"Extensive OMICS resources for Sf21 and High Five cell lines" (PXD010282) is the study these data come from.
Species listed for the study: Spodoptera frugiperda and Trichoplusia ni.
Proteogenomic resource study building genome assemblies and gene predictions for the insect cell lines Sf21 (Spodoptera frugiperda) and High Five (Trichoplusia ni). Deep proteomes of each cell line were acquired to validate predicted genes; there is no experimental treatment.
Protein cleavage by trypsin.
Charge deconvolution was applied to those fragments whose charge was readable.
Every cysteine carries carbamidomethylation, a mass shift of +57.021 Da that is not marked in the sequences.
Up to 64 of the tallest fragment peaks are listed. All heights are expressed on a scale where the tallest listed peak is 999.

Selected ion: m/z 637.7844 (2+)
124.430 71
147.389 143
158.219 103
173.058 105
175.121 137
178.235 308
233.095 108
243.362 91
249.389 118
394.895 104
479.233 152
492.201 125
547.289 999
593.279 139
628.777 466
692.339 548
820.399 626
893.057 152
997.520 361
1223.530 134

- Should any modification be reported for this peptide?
  No modification to report.

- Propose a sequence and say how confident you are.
  1) EMGHQVEMASR, probability 99%

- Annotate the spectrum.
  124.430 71 unassigned
147.389 143 unassigned
158.219 103 unassigned
173.058 105 unassigned
175.121 137 y1
178.235 308 unassigned
233.095 108 a2
243.362 91 unassigned
249.389 118 unassigned
394.895 104 unassigned
479.233 152 y8^2
492.201 125 unassigned
547.289 999 unassigned
593.279 139 y5
628.777 466 precursor-18^2
692.339 548 y6
820.399 626 y7
893.057 152 unassigned
997.520 361 unassigned
1223.530 134 unassigned

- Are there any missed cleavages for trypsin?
  Count: 0.

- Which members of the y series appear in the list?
  y1, y5, y6, y7 and y8.

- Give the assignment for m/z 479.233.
  The peak at m/z 479.233 is the ion y8^2, which here means the last 8 residues (HQVEMASR), charge 2+.